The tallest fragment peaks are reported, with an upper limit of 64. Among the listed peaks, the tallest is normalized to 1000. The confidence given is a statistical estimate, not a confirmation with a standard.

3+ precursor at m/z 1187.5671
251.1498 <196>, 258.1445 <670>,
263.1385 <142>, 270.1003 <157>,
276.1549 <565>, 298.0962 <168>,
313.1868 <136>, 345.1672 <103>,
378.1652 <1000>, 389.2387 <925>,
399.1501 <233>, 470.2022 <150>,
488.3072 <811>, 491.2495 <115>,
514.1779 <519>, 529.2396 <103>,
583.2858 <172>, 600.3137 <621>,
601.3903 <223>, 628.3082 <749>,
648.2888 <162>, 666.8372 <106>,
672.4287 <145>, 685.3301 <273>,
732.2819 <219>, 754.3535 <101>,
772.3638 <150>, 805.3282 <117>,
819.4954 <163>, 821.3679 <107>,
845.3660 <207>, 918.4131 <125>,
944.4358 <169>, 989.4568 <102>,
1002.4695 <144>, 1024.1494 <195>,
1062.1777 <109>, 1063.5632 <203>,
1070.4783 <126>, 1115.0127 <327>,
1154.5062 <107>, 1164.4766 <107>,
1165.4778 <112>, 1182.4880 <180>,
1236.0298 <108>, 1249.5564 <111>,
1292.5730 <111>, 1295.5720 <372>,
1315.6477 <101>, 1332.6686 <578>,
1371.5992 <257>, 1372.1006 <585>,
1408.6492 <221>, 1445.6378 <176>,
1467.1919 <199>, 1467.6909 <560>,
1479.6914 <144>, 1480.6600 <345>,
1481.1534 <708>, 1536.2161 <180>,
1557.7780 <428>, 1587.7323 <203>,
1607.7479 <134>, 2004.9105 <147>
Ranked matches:
1. VYDLHGSC(cam)SYILAQVC(cam)HPQPGDEDFAIVLEK (confidence 99%)
Calculated monoisotopic mass: 3559.6752 Da | Error: +1.2 ppm | Intensity explained: 82% | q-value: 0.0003 | Observed mass: 3559.679 Da
Ions assigned:
251.1498 <196> int LH, 258.1445 <670> y2-H2O,
263.1385 <142> b2, 270.1003 <157> int C(cam)H-CO,
276.1549 <565> y2, 298.0962 <168> int C(cam)H,
313.1868 <136> int LAQ, 345.1672 <103> none,
378.1652 <1000> b3, 389.2387 <925> y3,
399.1501 <233> int PGDE, 470.2022 <150> none,
488.3072 <811> y4, 491.2495 <115> b4,
514.1779 <519> int PGDED, 529.2396 <103> int YDLH,
583.2858 <172> none, 600.3137 <621> a5,
601.3903 <223> y5, 628.3082 <749> b5,
648.2888 <162> b11(2+), 666.8372 <106> y12(2+),
672.4287 <145> y6, 685.3301 <273> b6,
732.2819 <219> none, 754.3535 <101> b7-H2O,
772.3638 <150> b7, 805.3282 <117> none,
819.4954 <163> y7, 821.3679 <107> none,
845.3660 <207> none, 918.4131 <125> none,
944.4358 <169> none, 989.4568 <102> none,
1002.4695 <144> none, 1024.1494 <195> none,
1062.1777 <109> none, 1063.5632 <203> y9,
1070.4783 <126> none, 1115.0127 <327> b19(2+),
1154.5062 <107> none, 1164.4766 <107> b10-H2O,
1165.4778 <112> b10-H2O M+1, 1182.4880 <180> b10,
1236.0298 <108> none, 1249.5564 <111> b22(2+),
1292.5730 <111> none, 1295.5720 <372> b11,
1315.6477 <101> y12-NH3, 1332.6686 <578> y12,
1371.5992 <257> b24(2+), 1372.1006 <585> b24(2+) M+1,
1408.6492 <221> b12, 1445.6378 <176> none,
1467.1919 <199> y26(2+), 1467.6909 <560> y26(2+) M+1,
1479.6914 <144> b13, 1480.6600 <345> b26(2+),
1481.1534 <708> b26(2+) M+1, 1536.2161 <180> none,
1557.7780 <428> y14, 1587.7323 <203> none,
1607.7479 <134> b14, 2004.9105 <147> none

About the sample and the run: The proteins underwent trypsin digestion. The measurements used Q Exactive as the mass spectrometer and HCD for fragmentation.